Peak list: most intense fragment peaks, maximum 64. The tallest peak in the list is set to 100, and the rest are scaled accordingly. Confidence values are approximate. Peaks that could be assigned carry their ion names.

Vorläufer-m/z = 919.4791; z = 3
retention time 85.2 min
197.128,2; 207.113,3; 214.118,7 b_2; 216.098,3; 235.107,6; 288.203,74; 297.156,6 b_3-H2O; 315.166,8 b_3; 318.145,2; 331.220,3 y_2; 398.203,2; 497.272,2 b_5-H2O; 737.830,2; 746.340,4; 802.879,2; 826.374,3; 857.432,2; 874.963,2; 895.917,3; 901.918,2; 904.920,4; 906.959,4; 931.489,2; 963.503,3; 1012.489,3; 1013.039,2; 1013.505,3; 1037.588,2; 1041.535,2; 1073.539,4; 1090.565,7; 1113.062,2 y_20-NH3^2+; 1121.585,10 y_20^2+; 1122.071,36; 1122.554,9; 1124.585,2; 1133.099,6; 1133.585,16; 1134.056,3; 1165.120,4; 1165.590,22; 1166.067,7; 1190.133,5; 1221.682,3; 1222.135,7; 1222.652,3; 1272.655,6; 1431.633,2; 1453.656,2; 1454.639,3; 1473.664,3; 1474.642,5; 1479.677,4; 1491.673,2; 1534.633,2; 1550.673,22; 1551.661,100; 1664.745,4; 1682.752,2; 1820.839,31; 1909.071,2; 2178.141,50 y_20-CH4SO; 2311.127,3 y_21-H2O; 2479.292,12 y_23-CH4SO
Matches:
#1 VNTLSPGYIVTAM(+15.99)TAGLFEAFPERR, possible
Measured neutral mass: 2755.415 Da

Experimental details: Sample source (organism): Sordaria macrospora. Sample details: strain: R19027 (wild type); genotype: wild type; genome: PRJNA391581; material: mycelium; time: 7 days; medium: BMM liquid medium; method: trypsin digestion, pH 8. Proteolysis: trypsin.